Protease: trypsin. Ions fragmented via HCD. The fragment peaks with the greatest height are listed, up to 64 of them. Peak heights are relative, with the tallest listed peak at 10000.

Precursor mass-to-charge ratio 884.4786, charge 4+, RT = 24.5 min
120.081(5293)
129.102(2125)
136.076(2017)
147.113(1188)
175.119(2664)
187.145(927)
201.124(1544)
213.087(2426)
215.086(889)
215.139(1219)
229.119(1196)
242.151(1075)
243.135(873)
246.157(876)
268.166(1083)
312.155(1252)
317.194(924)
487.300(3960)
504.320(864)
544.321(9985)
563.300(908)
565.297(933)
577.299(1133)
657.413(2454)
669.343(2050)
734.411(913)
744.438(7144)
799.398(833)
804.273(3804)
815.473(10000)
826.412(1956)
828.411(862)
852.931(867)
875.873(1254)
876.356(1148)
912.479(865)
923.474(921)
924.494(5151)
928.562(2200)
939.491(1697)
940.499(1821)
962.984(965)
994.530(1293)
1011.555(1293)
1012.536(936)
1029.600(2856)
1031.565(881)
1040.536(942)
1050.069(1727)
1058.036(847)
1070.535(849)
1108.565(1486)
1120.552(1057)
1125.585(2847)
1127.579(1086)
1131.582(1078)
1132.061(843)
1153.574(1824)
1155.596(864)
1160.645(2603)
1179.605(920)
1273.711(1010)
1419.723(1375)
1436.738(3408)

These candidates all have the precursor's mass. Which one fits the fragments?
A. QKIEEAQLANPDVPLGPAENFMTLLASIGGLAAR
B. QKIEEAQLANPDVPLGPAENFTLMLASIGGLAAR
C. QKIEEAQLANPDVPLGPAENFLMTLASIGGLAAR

Answer C: QKIEEAQLANPDVPLGPAENFLMTLASIGGLAAR.

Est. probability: 90%
Fragment matches:
y1+ 175.119
y2+ 246.157
y3+ 317.194
y5+ 487.300
y6+ 544.321
y7+ 657.413
y8+ 744.438
y9+ 815.473
y10+ 928.562
y11+ 1029.600
y12+ 1160.645
y13+ 1273.711
y21++ 1050.069
b8+ 940.499
b9+ 1011.555
b10+ 1125.585
b10++ 563.300
b12++ 669.343
b13+ 1436.738
b20++ 1058.036
b21++ 1131.582
b2-H2O++ 120.081
b8-NH3+ 923.474
b9-NH3+ 994.530
b10-NH3+ 1108.565
b13-NH3+ 1419.723
b22-NH3++ 1179.605
internal TL-CO 187.145
internal SI 201.124
internal PD 213.087
internal TL 215.139
internal QL 242.151
internal IE 243.135
internal PLG 268.166
internal PDV 312.155
internal PLGPAE 565.297